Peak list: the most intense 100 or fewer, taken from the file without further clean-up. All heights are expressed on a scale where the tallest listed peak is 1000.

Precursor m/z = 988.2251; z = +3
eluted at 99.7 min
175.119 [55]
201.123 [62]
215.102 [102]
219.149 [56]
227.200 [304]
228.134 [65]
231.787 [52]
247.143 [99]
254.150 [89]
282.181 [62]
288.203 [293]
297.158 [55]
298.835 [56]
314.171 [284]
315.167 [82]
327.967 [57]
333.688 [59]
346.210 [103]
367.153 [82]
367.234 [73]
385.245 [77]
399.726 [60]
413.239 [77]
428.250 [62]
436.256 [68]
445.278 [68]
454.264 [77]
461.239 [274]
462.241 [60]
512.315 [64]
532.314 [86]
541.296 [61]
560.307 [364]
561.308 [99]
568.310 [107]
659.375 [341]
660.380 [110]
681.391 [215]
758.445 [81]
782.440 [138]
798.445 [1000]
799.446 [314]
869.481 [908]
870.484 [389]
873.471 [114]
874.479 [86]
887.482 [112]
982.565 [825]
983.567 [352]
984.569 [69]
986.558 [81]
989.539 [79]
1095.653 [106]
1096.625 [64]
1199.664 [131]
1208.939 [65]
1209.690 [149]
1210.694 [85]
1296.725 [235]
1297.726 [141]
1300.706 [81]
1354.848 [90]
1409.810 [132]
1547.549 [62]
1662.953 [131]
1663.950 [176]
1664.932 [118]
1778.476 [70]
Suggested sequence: VDVVFVVDINVTPGVLSNLIAPAINDIR (prob. 99%)
Mods: none | Matched intensity: 83% | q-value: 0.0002
Peaks accounted for:
175.12	y1
288.20	y2
798.45	y7
399.73	y7++
869.48	y8
982.57	y9
1095.65	y10
1209.69	y11
1296.73	y12
1409.81	y13
1662.95	y16
215.10	b2
314.17	b3
413.24	b4
560.31	b5
659.38	b6
758.45	b7
873.47	b8
986.56	b9
1199.66	b11
1300.71	b12
385.25	a4
532.31	a5
201.12	internal-VT
219.15	internal-VF-CO
228.13	internal-IN
247.14	internal-VF
254.15	internal-PGV
282.18	internal-IAP
315.17	internal-NVT
346.21	internal-VVF
367.23	internal-PGVL
428.25	internal-INVT
445.28	internal-VVFV
454.26	internal-PGVLS
461.24	internal-DVVF
568.31	internal-PGVLSN
462.24	internal-DVVF M+1
561.31	b5 M+1
660.38	b6 M+1
799.45	y7 M+1
870.48	y8 M+1
874.48	b8 M+1
983.57	y9 M+1
984.57	y9 M+2
1210.69	y11 M+1
1297.73	y12 M+1
1663.95	y16 M+1

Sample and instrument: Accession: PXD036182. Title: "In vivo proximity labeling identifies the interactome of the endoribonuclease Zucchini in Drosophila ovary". Source organism: Drosophila melanogaster. TurboID proximity labeling in Drosophila ovaries was used to map the proximal proteome of the piRNA biogenesis endoribonuclease Zucchini (Zuc). Biotinylated peptides from ovaries expressing Zuc-TurboID were compared with a control TurboID construct, here a nuclear export signal (NES) TurboID. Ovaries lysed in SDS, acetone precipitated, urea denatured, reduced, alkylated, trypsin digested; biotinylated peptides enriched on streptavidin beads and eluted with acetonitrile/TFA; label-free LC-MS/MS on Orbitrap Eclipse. Sample conditions: material: ovary; extract: streptavidin-enriched biotinylated peptides. Enzymatic digestion was performed using trypsin. Recorded with HCD fragmentation (instrument: Orbitrap Eclipse).